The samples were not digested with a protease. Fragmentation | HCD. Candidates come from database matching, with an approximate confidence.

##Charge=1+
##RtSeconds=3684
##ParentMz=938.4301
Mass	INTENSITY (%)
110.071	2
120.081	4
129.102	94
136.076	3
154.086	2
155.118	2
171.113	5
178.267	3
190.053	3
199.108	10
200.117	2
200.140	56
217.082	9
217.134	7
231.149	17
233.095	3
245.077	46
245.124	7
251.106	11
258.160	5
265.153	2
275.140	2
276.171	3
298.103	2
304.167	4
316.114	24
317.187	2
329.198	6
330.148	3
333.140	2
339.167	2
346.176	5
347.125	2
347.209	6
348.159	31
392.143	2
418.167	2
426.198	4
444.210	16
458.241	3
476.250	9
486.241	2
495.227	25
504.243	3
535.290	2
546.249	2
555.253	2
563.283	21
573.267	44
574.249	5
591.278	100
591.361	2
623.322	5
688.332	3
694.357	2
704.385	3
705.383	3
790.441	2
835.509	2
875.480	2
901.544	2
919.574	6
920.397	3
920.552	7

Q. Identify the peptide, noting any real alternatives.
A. {"DEAKFPTM": "99%"}

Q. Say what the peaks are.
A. {"imm. F": 120.081, "int PT-CO": 171.113, "int PT": 199.108, "int AK": 200.140, "a2": 217.082, "y2-H2O": 233.095, "b2": 245.077, "y2": 251.106, "int KF": 276.171, "b3": 316.114, "y3-H2O": 330.148, "int FPT": 346.176, "int AKF": 347.209, "y3": 348.159, "b4-H2O": 426.198, "b4": 444.210, "int EAKF": 476.250, "y4": 495.227, "a5": 563.283, "b5-H2O": 573.267, "b5-NH3": 574.249, "b5": 591.278, "y5": 623.322, "b6": 688.332, "y6": 694.357}

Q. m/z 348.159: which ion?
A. The peak at m/z 348.159 comes from y3, that is, the last 3 residues (PTM), charge 1+.

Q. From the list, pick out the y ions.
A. y2, y3, y4, y5 and y6.